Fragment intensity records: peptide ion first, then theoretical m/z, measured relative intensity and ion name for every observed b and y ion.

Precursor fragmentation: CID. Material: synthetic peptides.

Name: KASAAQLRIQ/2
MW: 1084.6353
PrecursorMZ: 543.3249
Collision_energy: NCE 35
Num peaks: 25
200.139 8 b2
215.126 2 b5²⁺
260.160 7 y2
287.171 2 b3
329.206 3 y5²⁺
335.698 2 b7²⁺
358.208 6 b4
364.724 1 y6²⁺
400.243 4 y7²⁺
413.748 33 b8²⁺
416.262 23 y3
429.246 9 b5
443.759 7 y8²⁺
470.290 34 b9²⁺
479.277 24 y9²⁺
529.346 32 y4
557.304 5 b6
657.404 28 y5
670.388 13 b7
728.441 33 y6
799.478 19 y7
826.489 13 b8
886.510 64 y8
939.573 46 b9
957.548 100 y9

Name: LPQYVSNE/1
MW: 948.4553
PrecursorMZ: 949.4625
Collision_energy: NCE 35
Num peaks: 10
339.203 7 b3
349.135 5 y3
448.204 3 y4
502.266 33 b4
601.334 100 b5
611.267 8 y5
688.366 21 b6
739.326 14 y6
802.409 39 b7
836.378 24 y7

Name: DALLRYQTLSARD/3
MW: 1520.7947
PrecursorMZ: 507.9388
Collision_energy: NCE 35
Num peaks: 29
187.071 19 b2
281.153 4 y5²⁺
285.174 4 b5²⁺
290.146 1 y2
300.155 29 b3
331.677 4 y6²⁺
361.183 8 y3
366.706 2 b6²⁺
395.706 3 y7²⁺
413.239 10 b4
430.735 13 b7²⁺
448.215 48 y4
477.238 8 y8²⁺
481.259 20 b8²⁺
537.801 19 b9²⁺
555.289 26 y9²⁺
561.299 19 y5
569.341 7 b5
581.317 10 b10²⁺
611.831 90 y10²⁺
616.835 3 b11²⁺
662.347 17 y6
668.373 100 y11²⁺
694.886 3 b12²⁺
732.404 3 b6
790.405 1 y7
860.462 3 b7
953.469 1 y8
961.510 4 b8

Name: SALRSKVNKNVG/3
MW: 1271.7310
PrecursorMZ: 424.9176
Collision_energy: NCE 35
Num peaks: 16
159.076 11 b2
175.108 7 y2
315.682 2 y6²⁺
322.198 4 b6²⁺
371.732 3 b7²⁺
379.730 8 y7²⁺
417.246 2 y4
428.262 1 b4
492.801 5 b9²⁺
501.296 16 y9²⁺
515.294 3 b5
549.823 42 b10²⁺
557.838 100 y10²⁺
593.357 21 y11²⁺
630.357 19 y6
643.389 9 b6

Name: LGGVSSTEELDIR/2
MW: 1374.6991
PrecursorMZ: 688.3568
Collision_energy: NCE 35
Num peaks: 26
228.134 7 b3
288.203 40 y2
327.203 15 b4
403.230 14 y3
414.235 6 b5
438.227 2 y7²⁺
501.267 3 b6
516.314 20 y4
525.259 3 y9²⁺
574.793 2 y10²⁺
602.314 2 b7
603.304 6 y11²⁺
631.815 4 y12²⁺
645.357 19 y5
731.357 3 b8
774.399 25 y6
860.400 5 b9
875.447 29 y7
962.479 39 y8
973.484 9 b10
1049.511 100 y9
1088.511 35 b11
1148.579 2 y10
1201.595 4 b12
1205.601 1 y11
1262.622 2 y12

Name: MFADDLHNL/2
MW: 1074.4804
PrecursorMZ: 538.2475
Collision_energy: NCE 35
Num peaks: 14
246.145 2 y2
279.116 32 b2
350.153 13 b3
383.204 6 y3
465.180 6 b4
472.700 15 b8²⁺
496.288 11 y4
580.207 6 b5
611.315 8 y5
693.291 2 b6
726.342 23 y6
797.379 100 y7
830.350 4 b7
944.447 19 y8

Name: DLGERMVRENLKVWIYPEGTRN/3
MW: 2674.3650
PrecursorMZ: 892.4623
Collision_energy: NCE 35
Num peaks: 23
447.231 31 y4
543.772 15 b9²⁺
568.280 8 y9²⁺
571.283 8 b5
657.335 8 b11²⁺
673.326 31 y6
681.862 8 y11²⁺
721.383 38 b12²⁺
770.917 23 b13²⁺
795.425 15 y13²⁺
801.392 8 b7
836.390 62 y7
859.947 15 y14²⁺
863.956 54 b14²⁺
920.499 31 b15²⁺
949.474 38 y8
987.531 15 y16²⁺
1002.030 54 b16²⁺
1053.052 8 y17²⁺
1086.536 15 b9
1115.078 100 b18²⁺
1135.553 46 y9
1234.621 23 y10